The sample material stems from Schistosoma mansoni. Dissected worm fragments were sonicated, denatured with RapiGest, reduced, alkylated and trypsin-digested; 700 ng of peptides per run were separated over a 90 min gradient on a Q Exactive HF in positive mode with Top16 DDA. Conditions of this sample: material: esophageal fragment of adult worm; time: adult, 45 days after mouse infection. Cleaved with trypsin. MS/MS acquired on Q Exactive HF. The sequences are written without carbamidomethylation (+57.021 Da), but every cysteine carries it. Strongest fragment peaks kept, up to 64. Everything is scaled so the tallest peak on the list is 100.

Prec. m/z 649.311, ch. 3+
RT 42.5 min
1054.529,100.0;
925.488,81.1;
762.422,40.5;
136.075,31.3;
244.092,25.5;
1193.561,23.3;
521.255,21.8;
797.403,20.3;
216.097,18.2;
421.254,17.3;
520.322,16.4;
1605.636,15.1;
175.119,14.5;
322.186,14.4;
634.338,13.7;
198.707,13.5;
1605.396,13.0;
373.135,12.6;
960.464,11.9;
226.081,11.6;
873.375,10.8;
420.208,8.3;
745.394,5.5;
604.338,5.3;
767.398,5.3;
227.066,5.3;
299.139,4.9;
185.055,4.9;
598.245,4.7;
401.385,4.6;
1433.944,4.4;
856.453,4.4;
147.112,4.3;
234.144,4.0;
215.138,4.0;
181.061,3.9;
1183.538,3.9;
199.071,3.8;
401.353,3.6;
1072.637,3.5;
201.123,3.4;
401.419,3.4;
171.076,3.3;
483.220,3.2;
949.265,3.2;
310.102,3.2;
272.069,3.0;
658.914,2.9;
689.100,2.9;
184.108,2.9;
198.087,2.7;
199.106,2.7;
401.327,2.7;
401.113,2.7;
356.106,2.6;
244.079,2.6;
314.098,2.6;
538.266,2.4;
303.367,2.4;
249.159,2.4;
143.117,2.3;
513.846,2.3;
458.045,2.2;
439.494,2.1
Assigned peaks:
  147.112 y1 +K
  234.144 y2 +S
  420.208 y4 +GE
  521.255 y5 +T
  634.338 y6 +I
  797.403 y7 +Y
  960.464 y8 +Y
  873.375 b7
  136.075 imm. Y
Best match: M(ox)KPEQQDIYYITGESK - secure, 99%
Modifications: oxidation on M1
Calculated monoisotopic mass: 1944.9139 Da
Neutral mass: 1944.911 Da
Apparently also in the isolation window: NEEYNQVVFR (2+), giving y1 175.119, b2 244.092, y2 322.186, b3 373.135, y3 421.254, y4 520.322, y6 762.422, y7 925.488, y8 1054.529